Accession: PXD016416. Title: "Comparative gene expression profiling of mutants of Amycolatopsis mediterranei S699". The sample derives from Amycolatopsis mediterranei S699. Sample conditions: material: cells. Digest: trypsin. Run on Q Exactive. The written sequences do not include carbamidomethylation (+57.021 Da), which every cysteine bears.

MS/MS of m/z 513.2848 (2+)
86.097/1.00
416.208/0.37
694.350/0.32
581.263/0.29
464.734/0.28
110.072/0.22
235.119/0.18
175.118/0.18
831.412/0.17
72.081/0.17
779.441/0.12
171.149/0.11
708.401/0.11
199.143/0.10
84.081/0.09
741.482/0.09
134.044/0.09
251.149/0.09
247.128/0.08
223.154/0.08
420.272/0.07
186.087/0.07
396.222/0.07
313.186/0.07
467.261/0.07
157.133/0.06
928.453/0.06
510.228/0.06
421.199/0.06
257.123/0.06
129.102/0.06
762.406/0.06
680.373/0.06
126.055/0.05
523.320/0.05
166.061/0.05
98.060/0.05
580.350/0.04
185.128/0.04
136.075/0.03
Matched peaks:
Imm-L/I	86.097
Imm-V	72.081
b8	779.441
a2	171.149
b7	708.401
b2	199.143
y1	134.044
y2	247.128
internal PLGQ	396.222
b3	313.186
internal PLGQA	467.261
internal GQA	257.123
b8-NH3	762.406
b5	523.320
Top hit: VVNPLGQAID
Match confidence: 0.99
PTMs: none
Calculated mass: 1024.5553 Da
Matched intensity: 41%
Bond coverage: 6 of 9
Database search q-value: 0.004
Neutral mass: 1024.555 Da
Cleavage: one end was not made by the enzyme
Residues the ladder does not order: P4-L5, G6-Q7